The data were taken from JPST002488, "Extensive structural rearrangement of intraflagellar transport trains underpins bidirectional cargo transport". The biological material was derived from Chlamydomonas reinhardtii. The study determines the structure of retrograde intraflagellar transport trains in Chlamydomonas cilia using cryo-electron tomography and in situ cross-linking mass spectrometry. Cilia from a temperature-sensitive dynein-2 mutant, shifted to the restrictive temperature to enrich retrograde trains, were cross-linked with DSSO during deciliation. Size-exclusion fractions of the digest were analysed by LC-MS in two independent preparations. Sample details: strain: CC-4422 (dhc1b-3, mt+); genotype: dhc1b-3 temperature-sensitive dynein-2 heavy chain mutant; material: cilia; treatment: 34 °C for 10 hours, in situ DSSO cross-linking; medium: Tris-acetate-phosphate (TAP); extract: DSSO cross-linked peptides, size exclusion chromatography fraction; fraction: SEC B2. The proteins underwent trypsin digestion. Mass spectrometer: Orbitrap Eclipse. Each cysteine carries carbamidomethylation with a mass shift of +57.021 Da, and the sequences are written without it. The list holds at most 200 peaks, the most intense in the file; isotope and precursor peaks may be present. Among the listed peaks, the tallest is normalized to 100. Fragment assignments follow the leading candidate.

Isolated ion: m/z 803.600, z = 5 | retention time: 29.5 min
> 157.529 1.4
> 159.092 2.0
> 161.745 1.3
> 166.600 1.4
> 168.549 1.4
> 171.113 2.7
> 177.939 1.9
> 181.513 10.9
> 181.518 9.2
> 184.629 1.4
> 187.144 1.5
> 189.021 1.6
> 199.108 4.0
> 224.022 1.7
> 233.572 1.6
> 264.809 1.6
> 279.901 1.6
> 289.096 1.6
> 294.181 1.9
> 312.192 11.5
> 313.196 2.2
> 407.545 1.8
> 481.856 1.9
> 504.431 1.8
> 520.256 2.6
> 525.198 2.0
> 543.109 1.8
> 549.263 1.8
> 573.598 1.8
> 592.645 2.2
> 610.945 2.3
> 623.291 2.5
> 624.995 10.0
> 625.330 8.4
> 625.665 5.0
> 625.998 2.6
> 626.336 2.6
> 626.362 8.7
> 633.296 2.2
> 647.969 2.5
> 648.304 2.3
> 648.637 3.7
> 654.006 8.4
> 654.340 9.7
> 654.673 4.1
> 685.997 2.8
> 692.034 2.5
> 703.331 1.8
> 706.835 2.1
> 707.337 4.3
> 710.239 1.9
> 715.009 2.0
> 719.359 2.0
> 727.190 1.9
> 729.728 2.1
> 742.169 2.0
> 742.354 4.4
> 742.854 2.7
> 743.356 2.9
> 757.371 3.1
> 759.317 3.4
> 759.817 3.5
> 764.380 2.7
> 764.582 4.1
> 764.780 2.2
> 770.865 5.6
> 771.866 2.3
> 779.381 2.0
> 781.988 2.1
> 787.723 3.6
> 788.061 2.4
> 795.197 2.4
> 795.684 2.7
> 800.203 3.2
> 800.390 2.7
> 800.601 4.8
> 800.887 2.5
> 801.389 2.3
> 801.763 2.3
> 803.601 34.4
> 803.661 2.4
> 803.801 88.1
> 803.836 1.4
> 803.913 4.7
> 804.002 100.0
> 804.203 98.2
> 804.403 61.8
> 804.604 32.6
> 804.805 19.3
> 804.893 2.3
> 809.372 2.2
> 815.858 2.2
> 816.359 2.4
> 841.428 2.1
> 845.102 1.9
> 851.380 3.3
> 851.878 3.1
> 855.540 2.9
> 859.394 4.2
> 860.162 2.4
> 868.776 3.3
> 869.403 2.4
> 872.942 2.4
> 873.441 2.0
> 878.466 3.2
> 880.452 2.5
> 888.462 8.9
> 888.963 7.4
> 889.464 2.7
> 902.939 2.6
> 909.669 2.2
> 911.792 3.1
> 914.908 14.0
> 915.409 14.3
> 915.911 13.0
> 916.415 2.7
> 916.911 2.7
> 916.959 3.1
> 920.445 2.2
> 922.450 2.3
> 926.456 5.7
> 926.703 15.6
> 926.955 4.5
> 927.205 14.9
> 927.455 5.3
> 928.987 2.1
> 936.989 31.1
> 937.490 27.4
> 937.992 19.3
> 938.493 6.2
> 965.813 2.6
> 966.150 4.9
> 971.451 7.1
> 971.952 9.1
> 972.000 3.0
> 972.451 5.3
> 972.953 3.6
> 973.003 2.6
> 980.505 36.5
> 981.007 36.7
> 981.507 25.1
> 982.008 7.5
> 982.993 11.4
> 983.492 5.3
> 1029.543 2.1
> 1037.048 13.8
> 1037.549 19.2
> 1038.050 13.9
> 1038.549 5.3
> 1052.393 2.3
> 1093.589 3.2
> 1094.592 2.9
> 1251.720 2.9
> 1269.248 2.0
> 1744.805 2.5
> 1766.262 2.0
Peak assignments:
- 294.181: y2
- 888.462: y15++
- 592.645: y15+++
- 936.989: y16++
- 624.995: y16+++
- 980.505: y17++
- 654.006: y17+++
- 1037.048: y18++
- 1093.589: y19++
- 199.108: b2
- 312.192: b3
- 706.835: b12++
- 742.354: b13++
- 770.865: b14++
- 914.908: b16++
- 971.451: b17++
- 972.000: y17-NH3++
- 171.113: a2
- 800.203: precursor-NH3^5
- 803.601: precursor^5
- 289.096: int. CQ
- 623.291: int. PFGSPH
- 159.092: imm W
- 313.196: b3 isotope
- 625.330: y16+++ isotope
- 625.665: y16+++ 2nd isotope
- 625.998: y16+++ 3rd isotope
- 654.340: y17+++ isotope
- 654.673: y17+++ 2nd isotope
- 742.854: b13++ isotope
- 743.356: b13++ 2nd isotope
- 803.801: precursor^5 isotope
- 804.002: precursor^5 2nd isotope
- 804.203: precursor^5 3rd isotope
- 888.963: y15++ isotope
- 889.464: y15++ 2nd isotope
- 915.409: b16++ isotope
- 915.911: b16++ 2nd isotope
- 916.415: b16++ 3rd isotope
- 937.490: y16++ isotope
- 937.992: y16++ 2nd isotope
- 938.493: y16++ 3rd isotope
- 971.952: b17++ isotope
- 972.451: b17++ 2nd isotope
- 972.953: b17++ 3rd isotope
- 981.007: y17++ isotope
- 981.507: y17++ 2nd isotope
- 982.008: y17++ 3rd isotope
- 1037.549: y18++ isotope
- 1038.050: y18++ 2nd isotope
- 1038.549: y18++ 3rd isotope
Shortlist: {"TPLPFGSPHWYEAGCQLISPPPHRPLEADRSEPFK": "strong, 90%"}
PTMs: only the fixed ones; Explained intensity: 64%; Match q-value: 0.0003; Organism: Chlamydomonas reinhardtii